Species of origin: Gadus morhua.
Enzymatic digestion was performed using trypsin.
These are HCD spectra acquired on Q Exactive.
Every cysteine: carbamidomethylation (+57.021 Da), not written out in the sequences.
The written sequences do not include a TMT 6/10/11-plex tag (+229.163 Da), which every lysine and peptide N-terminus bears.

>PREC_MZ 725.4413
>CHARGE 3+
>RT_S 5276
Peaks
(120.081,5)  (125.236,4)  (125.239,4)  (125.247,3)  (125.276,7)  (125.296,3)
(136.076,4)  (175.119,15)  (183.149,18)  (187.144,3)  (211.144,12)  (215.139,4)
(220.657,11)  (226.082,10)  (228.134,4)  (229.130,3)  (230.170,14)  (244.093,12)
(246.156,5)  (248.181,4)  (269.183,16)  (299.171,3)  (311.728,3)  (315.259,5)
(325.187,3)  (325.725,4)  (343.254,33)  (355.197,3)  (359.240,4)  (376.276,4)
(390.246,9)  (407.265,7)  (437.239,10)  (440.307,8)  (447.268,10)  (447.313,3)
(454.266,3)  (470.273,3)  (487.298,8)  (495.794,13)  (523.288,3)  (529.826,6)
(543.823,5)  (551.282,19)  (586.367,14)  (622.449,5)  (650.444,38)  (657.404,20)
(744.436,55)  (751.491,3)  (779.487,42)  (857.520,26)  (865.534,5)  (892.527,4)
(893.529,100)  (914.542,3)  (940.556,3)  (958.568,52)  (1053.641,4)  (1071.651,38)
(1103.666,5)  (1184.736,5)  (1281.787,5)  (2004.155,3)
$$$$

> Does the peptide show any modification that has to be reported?
The answer is no.

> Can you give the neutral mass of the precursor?
2173.302 Da, where the mass equals 3 times (m/z − 1.00728).

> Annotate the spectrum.
175.12 y1
246.16 y2
359.24 y3
487.30 y4
586.37 y5
657.40 y6
744.44 y7
857.52 y8
958.57 y9
1071.65 y10
1184.74 y11
1281.79 y12
343.25 b1
440.31 b2
650.44 b4
779.49 b5
893.53 b6
1103.67 b8
229.13 y2-NH3
470.27 y4-NH3
940.56 y9-H2O
1053.64 y10-H2O
315.26 a1
622.45 a4
751.49 a5
865.53 a6
183.15 int PI-CO
187.14 int LT-CO
211.14 int PI
215.14 int LT
226.08 int EN-H2O
228.13 int VQ
244.09 int EN
299.17 int AVQ
325.19 int NPL
437.24 int PPIE
551.28 int PPIEN
230.17 tag ion

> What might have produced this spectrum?
LPPIENPLLTLSAVQLAR
Match probability: 0.99

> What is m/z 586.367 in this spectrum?
The peak at m/z 586.367 comes from y5, that is, the last 5 residues (VQLAR), charge 1+.